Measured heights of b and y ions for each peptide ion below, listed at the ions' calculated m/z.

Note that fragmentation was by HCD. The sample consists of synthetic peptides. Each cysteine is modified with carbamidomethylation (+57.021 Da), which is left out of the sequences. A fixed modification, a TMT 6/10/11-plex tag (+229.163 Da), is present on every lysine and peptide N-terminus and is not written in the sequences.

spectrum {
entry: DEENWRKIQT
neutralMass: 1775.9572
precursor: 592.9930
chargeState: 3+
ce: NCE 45
mass=120.066, height=10 <y1>
mass=248.124, height=6 <y2>
mass=345.197, height=100 <b1>
mass=361.208, height=2 <y3>
mass=437.787, height=2 <y5(2+)>
mass=474.240, height=79 <b2>
mass=530.256, height=29 <b6(2+)>
mass=530.827, height=4 <y6(2+)>
mass=587.848, height=9 <y7(2+)>
mass=603.282, height=79 <b3>
mass=652.370, height=5 <y8(2+)>
mass=716.891, height=14 <y9(2+)>
mass=717.325, height=79 <b4>
mass=718.466, height=16 <y4>
mass=903.405, height=17 <b5>
mass=1059.506, height=16 <b6>
}

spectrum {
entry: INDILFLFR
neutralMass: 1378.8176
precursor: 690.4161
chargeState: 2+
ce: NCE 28
mass=175.119, height=47 <y1>
mass=322.187, height=4 <y2>
mass=343.254, height=31 <b1>
mass=435.271, height=6 <y3>
mass=457.297, height=6 <b2>
mass=572.324, height=98 <b3>
mass=582.340, height=9 <y4>
mass=685.408, height=22 <b4>
mass=695.424, height=5 <y5>
mass=798.492, height=40 <b5>
mass=808.508, height=100 <y6>
mass=923.535, height=6 <y7>
mass=945.561, height=49 <b6>
mass=1037.578, height=45 <y8>
mass=1058.645, height=44 <b7>
mass=1205.713, height=26 <b8>
}

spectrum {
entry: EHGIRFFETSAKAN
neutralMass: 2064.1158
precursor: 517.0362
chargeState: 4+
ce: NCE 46
mass=133.061, height=100 <y1>
mass=204.098, height=19 <y2>
mass=248.639, height=15 <b2(2+)>
mass=274.831, height=6 <b5(3+)>
mass=277.150, height=13 <b3(2+)>
mass=323.854, height=4 <b6(3+)>
mass=333.692, height=4 <b4(2+)>
mass=359.213, height=43 <b1>
mass=360.216, height=5 <y5(2+)>
mass=372.877, height=4 <b7(3+)>
mass=411.743, height=56 <b5(2+)>
mass=415.891, height=8 <b8(3+)>
mass=485.277, height=19 <b6(2+)>
mass=496.272, height=16 <b2>
mass=553.293, height=22 <b3>
mass=558.811, height=31 <b7(2+)>
mass=561.356, height=24 <y3>
mass=621.349, height=9 <b12(3+)>
mass=623.333, height=49 <b8(2+)>
mass=632.393, height=12 <y4>
mass=666.377, height=13 <b4>
mass=673.856, height=14 <b9(2+)>
mass=717.372, height=10 <b10(2+)>
mass=719.425, height=5 <y5>
}

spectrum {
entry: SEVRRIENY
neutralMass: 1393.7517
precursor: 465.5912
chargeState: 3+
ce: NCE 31
mass=182.081, height=13 <y1>
mass=296.124, height=4 <y2>
mass=317.202, height=11 <b1>
mass=351.211, height=2 <b4(2+)>
mass=429.261, height=4 <b5(2+)>
mass=446.245, height=98 <b2>
mass=475.264, height=100 <y7(2+)>
mass=539.786, height=4 <y8(2+)>
mass=545.313, height=2 <b3>
mass=550.325, height=7 <b7(2+)>
mass=694.352, height=2 <y5>
}

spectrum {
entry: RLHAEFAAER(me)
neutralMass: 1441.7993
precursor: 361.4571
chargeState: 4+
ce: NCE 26
mass=189.135, height=13 <y1>
mass=195.111, height=2 <y3(2+)>
mass=230.629, height=1 <y4(2+)>
mass=279.503, height=6 <b5(3+)>
mass=318.177, height=22 <y2>
mass=318.711, height=10 <b3(2+)>
mass=354.229, height=10 <b4(2+)>
mass=389.214, height=53 <y3>
mass=418.751, height=100 <b5(2+)>
mass=460.251, height=15 <y4>
mass=492.285, height=50 <b6(2+)>
mass=527.803, height=14 <b7(2+)>
mass=607.320, height=2 <y5>
mass=836.494, height=2 <b5>
}

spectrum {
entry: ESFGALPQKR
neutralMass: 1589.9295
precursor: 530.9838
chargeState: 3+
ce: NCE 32
mass=175.119, height=25 <y1>
mass=616.869, height=50 <y9(2+)>
mass=650.335, height=25 <b4>
mass=708.916, height=25 <b9(2+)>
mass=721.372, height=100 <b5>
mass=834.456, height=25 <b6>
}

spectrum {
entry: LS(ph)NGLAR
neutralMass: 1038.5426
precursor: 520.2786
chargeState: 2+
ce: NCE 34
mass=175.119, height=100 <y1>
mass=246.156, height=21 <y2>
mass=343.254, height=23 <b1>
mass=359.240, height=8 <y3>
mass=416.262, height=15 <y4>
mass=510.253, height=5 <b2>
mass=530.305, height=40 <y5>
mass=681.317, height=13 <b4>
mass=794.401, height=13 <b5>
mass=865.438, height=8 <b6>
}

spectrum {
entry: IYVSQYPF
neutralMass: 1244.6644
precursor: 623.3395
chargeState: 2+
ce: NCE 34
mass=166.086, height=2 <y1>
mass=263.139, height=100 <y2>
mass=343.254, height=10 <b1>
mass=426.202, height=5 <y3>
mass=506.318, height=12 <b2>
mass=605.386, height=14 <b3>
mass=692.418, height=12 <b4>
mass=820.477, height=51 <b5>
mass=983.540, height=28 <b6>
}